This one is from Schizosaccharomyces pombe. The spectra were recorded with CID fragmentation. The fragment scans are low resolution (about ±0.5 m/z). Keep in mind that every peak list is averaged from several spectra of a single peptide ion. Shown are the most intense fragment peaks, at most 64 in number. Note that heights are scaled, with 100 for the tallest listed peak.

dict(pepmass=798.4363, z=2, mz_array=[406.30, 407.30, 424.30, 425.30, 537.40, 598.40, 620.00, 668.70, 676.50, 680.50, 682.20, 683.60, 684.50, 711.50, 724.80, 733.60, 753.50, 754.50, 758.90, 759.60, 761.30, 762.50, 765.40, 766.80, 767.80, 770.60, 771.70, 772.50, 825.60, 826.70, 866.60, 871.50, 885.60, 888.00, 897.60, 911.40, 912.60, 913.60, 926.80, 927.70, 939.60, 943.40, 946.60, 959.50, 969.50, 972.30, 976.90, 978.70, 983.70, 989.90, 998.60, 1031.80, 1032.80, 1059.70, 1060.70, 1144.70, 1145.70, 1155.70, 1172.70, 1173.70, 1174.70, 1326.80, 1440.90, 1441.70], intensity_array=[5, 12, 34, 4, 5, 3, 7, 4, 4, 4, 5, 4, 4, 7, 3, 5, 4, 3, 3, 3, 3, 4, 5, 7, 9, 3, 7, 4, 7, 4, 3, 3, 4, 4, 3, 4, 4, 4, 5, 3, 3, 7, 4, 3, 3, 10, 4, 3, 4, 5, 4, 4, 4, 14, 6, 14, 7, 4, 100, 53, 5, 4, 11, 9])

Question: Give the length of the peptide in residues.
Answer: Peptide length = 14 residues.

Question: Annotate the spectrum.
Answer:
m/z 424.30: y4
m/z 537.40: y5 +L
m/z 684.50: y6 +F
m/z 885.60: y8 +NS
m/z 998.60: y9 +L
m/z 598.40: b5
m/z 711.50: b6 +L
m/z 825.60: b7 +N
m/z 912.60: b8 +S
m/z 1059.70: b9 +F
m/z 1172.70: b10 +L
m/z 1326.80: b12 +PG
m/z 1440.90: b13 +N
m/z 406.30: y4-H2O
m/z 407.30: y4-NH3
m/z 753.50: y7-H2O
m/z 1155.70: b10-NH3
m/z 683.60: a6
m/z 1144.70: a10
m/z 425.30: y4 13C
m/z 826.70: b7 13C
m/z 1060.70: b9 13C
m/z 1173.70: b10 13C

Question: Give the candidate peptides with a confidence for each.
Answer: TRLNILNSFLPGNH
ID confidence: secure
Other possibilities: -